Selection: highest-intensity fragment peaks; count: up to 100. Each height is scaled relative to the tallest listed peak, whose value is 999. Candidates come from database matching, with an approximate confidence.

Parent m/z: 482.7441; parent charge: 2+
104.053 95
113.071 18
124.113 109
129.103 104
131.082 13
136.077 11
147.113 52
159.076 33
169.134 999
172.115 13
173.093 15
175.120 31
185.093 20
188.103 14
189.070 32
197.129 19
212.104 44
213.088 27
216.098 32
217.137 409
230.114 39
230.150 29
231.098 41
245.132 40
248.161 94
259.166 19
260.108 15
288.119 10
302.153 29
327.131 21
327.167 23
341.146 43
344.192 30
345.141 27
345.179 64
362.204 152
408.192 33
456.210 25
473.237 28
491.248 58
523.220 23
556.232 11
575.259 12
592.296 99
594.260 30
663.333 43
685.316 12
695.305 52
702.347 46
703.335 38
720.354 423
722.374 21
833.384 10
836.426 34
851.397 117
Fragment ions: 147.11 [y1], 248.16 [y2], 362.20 [y3], 491.25 [y4], 592.30 [y5], 663.33 [y6], 720.35 [y7], 851.40 [y8], 245.13 [b2], 302.15 [b3], 129.10 [y1-H2O], 230.15 [y2-H2O], 344.19 [y3-H2O], 345.18 [y3-NH3], 473.24 [y4-H2O], 702.35 [y7-H2O], 833.38 [y8-H2O], 217.14 [a2], 173.09 [int. AT], 188.10 [int. NT-CO], 189.07 [int. MG], 212.10 [int. GAT-H2O], 213.09 [int. TE-H2O], 216.10 [int. NT], 230.11 [int. GAT], 231.10 [int. TE], 260.11 [int. MGA], 327.13 [int. TEN-H2O], 345.14 [int. TEN], 104.05 [Imm-M]
Rank 1: LMGATENTK
Conf.: confident
Calculated monoisotopic mass: 963.4695 Da | Intensity explained: 57% | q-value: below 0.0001 | Protein match: Trigger factor (tig, A0AAE6M8H5) | Residues: 348-356 | Order not fixed by the main ion series: none
Likely also present: TGLTADC(cam)TK, 2+, precursor 483.73. Ions: 159.08 [b2], 408.19 [y3], 523.22 [y4], 594.26 [y5], 695.31 [y6]

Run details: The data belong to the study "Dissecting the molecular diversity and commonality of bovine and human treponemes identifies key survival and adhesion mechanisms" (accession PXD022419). Conditions of this sample: material: cell pellet. For digestion, trypsin was used. MS instrument: Q Exactive.